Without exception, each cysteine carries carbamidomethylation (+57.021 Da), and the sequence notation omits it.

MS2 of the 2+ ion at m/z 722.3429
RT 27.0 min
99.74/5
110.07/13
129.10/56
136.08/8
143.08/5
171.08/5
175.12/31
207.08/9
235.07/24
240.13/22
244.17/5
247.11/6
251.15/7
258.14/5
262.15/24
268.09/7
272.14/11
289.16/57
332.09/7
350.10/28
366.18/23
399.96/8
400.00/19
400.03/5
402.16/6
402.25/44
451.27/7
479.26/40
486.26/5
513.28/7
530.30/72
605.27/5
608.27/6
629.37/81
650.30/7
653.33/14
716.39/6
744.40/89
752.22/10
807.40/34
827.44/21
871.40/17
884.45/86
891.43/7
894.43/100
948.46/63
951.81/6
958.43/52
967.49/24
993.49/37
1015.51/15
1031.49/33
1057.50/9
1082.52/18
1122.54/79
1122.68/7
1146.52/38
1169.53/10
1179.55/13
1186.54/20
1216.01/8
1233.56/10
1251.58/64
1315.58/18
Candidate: KEEVSAM[Oxidation]YVESR [99%]
PTMs: oxidation on M7 | Elemental formula: C60H98N16O23S | Calculated monoisotopic mass: 1442.6711 Da | Precursor mass error: +0.1 ppm | Explained intensity: 34% | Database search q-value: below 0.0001 | Residues whose order the peaks leave open: A6-M7, Y8-E10
Identified fragments:
| m/z | ion |
|---|---|
| 136.08 | imm Y |
| 175.12 | y1 |
| 240.13 | b2-H2O |
| 258.14 | b2 |
| 262.15 | y2 |
| 486.26 | b4 |
| 653.33 | y5 |
| 807.40 | y7-CH4SO |
| 871.40 | y7 |
| 894.43 | y8-CH4SO |
| 958.43 | y8 |
| 993.49 | y9-CH4SO |
| 1057.50 | y9 |
| 1122.54 | y10-CH4SO |
| 1186.54 | y10 |
| 1251.58 | y11-CH4SO |
| 1315.58 | y11 |

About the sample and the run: The sample was obtained from Schistosoma mansoni. Recorded for this sample: material: esophageal fragment of adult worm; time: adult, 45 days after mouse infection. Cleaved with trypsin. For these measurements the instrument was Q Exactive HF.